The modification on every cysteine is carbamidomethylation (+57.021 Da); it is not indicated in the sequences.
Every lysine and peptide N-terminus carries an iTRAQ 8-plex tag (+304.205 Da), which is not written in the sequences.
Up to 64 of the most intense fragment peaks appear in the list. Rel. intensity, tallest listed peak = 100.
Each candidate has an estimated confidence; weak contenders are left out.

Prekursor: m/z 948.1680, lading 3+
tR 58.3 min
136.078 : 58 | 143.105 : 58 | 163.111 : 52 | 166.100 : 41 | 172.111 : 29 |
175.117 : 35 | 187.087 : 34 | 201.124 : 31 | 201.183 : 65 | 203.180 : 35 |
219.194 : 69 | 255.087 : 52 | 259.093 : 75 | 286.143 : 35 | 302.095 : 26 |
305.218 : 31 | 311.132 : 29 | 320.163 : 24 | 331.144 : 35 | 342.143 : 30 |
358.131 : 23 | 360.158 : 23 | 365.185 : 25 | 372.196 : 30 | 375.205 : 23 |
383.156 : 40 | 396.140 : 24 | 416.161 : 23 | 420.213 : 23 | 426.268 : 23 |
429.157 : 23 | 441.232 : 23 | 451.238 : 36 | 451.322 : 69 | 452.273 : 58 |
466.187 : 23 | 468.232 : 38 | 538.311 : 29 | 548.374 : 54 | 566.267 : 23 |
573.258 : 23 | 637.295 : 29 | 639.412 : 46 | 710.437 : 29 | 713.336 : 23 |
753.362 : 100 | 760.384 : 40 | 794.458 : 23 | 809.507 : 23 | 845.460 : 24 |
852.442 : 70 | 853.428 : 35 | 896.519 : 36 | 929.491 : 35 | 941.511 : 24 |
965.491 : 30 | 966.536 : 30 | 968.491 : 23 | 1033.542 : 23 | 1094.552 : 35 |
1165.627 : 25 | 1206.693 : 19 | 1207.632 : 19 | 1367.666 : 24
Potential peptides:
1. FADDVIEASDGIVYFSVASTK	99%
Elemental formula: C115[13C]14H200N28[15N]2O41 | Monoisotopic mass: 2841.4898 Da | Mass error: -2.7 ppm | Matched intensity: 23% | Bonds covered: 10 of 20 | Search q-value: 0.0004 | Neutral mass: 2841.482 Da
Ion assignments: 753.362: b4 | 852.442: b5 | 451.322: y1 | 136.078: imm(Y) | 452.273: b1 | 896.519: y6 | 1094.552: b7 | 710.437: y4 | 1165.627: b8 | 1367.666: b10 | 809.507: y5

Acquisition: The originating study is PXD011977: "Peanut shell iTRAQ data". The sample is from Arachis hypogaea. Cleaved with trypsin. Data acquired on TripleTOF 5600.